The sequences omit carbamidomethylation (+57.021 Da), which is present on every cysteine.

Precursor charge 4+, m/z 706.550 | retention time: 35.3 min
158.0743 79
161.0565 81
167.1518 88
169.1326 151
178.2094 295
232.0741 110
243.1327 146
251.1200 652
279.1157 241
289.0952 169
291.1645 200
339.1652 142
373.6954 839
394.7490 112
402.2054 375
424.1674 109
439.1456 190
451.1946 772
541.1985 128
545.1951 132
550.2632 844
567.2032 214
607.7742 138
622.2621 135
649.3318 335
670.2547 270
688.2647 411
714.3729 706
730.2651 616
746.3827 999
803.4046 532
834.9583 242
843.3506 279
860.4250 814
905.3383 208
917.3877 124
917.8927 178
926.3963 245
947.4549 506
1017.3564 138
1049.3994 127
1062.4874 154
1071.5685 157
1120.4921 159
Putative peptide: MFCAGYLEGGKDSCQGDSGGPVVCSGK
How sure: near certain, 99%
Mods: only the fixed ones; Share of listed intensity explained: 70%; Bonds covered: 15 of 26; Protein: Serine protease 1 (PRSS1, P00760); Location: 183-209; Cleavage: one end was not made by the enzyme; Order taken from the database: M1-F2, A4-G5, G9-G16, S25-K27
Annotation:
- y3, 291.1645
- y4, 451.1946
- y5, 550.2632
- y6, 649.3318
- y7, 746.3827
- y7^2, 373.6954
- y8, 803.4046
- y8^2, 402.2054
- y9, 860.4250
- y10, 947.4549
- y11, 1062.4874
- y19^2, 926.3963
- b2, 279.1157
- b3, 439.1456
- b5, 567.2032
- b6, 730.2651
- b7, 843.3506
- y19-18^2, 917.3877
- y19-17^2, 917.8927
- a2, 251.1200
- internal CA, 232.0741
- internal LE, 243.1327
- internal CQ, 289.0952

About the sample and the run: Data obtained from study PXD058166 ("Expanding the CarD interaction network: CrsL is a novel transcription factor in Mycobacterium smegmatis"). Sample from Mycolicibacterium smegmatis. The proteins were cleaved with trypsin. Peptides were fragmented with HCD and the spectra were recorded on Orbitrap Fusion Lumos.